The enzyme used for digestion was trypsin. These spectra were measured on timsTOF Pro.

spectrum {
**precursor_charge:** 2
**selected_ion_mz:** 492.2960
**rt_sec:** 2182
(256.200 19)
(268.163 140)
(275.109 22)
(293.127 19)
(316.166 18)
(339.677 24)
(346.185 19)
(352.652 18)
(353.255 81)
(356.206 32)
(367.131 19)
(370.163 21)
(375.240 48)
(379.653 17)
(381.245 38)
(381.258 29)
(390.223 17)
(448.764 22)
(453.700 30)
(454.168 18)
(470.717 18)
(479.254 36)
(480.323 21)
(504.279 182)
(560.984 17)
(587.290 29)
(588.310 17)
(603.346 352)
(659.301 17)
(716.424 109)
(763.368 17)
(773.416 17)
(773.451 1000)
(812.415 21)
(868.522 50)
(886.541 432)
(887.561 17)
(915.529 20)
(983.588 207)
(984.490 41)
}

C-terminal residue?
R (arginine).

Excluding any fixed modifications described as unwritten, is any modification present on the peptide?
No.

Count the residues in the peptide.
9 amino acid residues.

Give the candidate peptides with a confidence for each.
PLGLVELSR
Chance of being right: 99%

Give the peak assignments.
268.163 -> b3; 353.255 -> a4; 375.240 -> y3; 381.245 -> b4; 480.323 -> b5; 504.279 -> y4; 603.346 -> y5; 716.424 -> y6; 773.451 -> y7; 868.522 -> y8-H2O; 886.541 -> y8; 983.588 -> p